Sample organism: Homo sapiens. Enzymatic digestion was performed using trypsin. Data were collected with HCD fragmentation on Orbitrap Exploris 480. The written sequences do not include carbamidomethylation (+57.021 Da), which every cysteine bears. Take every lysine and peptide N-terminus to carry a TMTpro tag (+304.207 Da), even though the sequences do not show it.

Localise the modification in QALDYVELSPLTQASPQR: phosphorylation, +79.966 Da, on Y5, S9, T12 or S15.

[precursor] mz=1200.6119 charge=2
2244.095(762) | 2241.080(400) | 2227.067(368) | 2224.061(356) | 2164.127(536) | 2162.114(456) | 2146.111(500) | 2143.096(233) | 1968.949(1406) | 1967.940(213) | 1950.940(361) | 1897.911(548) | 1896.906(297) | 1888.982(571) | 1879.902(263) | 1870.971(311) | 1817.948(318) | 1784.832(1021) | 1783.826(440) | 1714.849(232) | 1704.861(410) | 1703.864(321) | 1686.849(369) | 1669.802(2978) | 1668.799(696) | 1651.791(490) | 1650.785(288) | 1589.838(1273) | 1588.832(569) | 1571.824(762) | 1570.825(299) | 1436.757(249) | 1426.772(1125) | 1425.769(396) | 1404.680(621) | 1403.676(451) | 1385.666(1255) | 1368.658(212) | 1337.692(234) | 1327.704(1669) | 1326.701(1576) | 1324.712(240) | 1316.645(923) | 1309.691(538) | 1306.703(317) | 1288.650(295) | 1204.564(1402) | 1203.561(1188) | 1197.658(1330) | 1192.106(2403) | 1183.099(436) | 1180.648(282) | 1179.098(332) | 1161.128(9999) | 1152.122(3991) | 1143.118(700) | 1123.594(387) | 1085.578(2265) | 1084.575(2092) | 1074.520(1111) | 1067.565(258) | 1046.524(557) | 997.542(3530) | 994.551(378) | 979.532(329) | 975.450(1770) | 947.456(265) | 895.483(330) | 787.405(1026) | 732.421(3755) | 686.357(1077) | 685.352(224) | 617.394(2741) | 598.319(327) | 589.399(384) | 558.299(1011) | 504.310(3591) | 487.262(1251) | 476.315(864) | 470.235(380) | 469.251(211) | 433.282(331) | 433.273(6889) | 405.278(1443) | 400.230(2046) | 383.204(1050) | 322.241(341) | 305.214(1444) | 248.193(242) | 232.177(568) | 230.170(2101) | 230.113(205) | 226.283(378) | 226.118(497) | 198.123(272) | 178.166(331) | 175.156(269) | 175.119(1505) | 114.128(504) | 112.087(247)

The fragment evidence, b5 at 975.450, y10 at 1084.575 and y12 at 1326.701, agrees with Y5 but not with S9. On the basis of b5 at 975.450, y9 at 997.542 and y10 at 1084.575, the site that fits is Y5, not T12. Localization to Y5 is in line with b5 at 975.450, y9 at 997.542 and y10 at 1084.575; localization to S15 is not. The peptide is QALDY(+79.97)VELSPLTQASPQR; the site is Y5.

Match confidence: very high
Peak labels: immonium R-17 112.087, y1 175.119, internal-PQ-28 198.123, internal-PQ 226.118, internal-TQ 230.113, tag ion 305.214, y3-17 383.204, y3 400.230, a1 405.278, b1 433.273, y4-18 469.251, y4-17 470.235, a2 476.315, y4 487.262, b2 504.310, y5 558.299, a3 589.399, internal-PLTQAS 598.319, b3 617.394, y6 686.357, b4 732.421, y7 787.405, a5 947.456, b5 975.450, y9-18 979.532, y9 997.542, a6 1046.524, b6 1074.520, y10 1084.575, y10 isotope 1085.578, precursor-17(2+) 1192.106, y11 1197.658, b7 1203.561, b7 isotope 1204.564, a8 1288.650, b8 1316.645, y12 1326.701, y12 isotope 1327.704, b9-18 1385.666, b9 1403.676, b9 isotope 1404.680, y13 1425.769, y14-18 1650.785, y14-18 isotope 1651.791, y14 1668.799, b12 1714.849, y15 1783.826, y16 1896.906, y16 isotope 1897.911, y17 1967.940